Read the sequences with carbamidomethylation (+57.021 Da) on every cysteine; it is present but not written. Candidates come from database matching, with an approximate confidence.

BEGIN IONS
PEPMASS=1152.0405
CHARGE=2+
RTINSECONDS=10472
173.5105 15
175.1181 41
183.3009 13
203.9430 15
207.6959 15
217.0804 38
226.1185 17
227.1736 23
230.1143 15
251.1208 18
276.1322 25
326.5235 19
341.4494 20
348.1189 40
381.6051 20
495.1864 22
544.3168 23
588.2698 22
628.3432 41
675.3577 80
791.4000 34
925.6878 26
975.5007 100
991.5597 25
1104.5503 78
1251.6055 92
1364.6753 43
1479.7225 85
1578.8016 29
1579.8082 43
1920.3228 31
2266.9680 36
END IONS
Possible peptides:
  TDMFQTVDLFEGKDMAAVQR with an M+1 precursor: good
PTMs: none | Chemical formula: C99H156N26O33S2 | Monoisotopic mass: 2301.0770 Da | Backbone bonds with an ion: 12 of 19 | Source protein: Transgelin (TAGLN, Q01995) | Residues: 109-128 | Precursor neutral mass: 2302.066 Da (M+1 peak)
Ion assignments: 175.1181 -> y1, 217.0804 -> b2, 230.1143 -> int(QT), 276.1322 -> int(FQ), 348.1189 -> b3, 495.1864 -> b4, 544.3168 -> y5, 675.3577 -> y6, 975.5007 -> y9, 1104.5503 -> y10, 1251.6055 -> y11, 1364.6753 -> y12, 1479.7225 -> y13, 1578.8016 -> y14, 1579.8082 -> y14 13C

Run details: The biological material was derived from Homo sapiens. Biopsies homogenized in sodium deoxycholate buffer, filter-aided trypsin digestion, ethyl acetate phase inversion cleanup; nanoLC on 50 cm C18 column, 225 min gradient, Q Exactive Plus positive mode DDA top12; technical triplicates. Conditions of this sample: material: colon mucosa biopsy; clinical group: rheumatoid arthritis, gastrointestinal healthy; method: label-free LC-MS/MS, Q Exactive Plus, positive DDA. The protease here was trypsin. These are HCD spectra.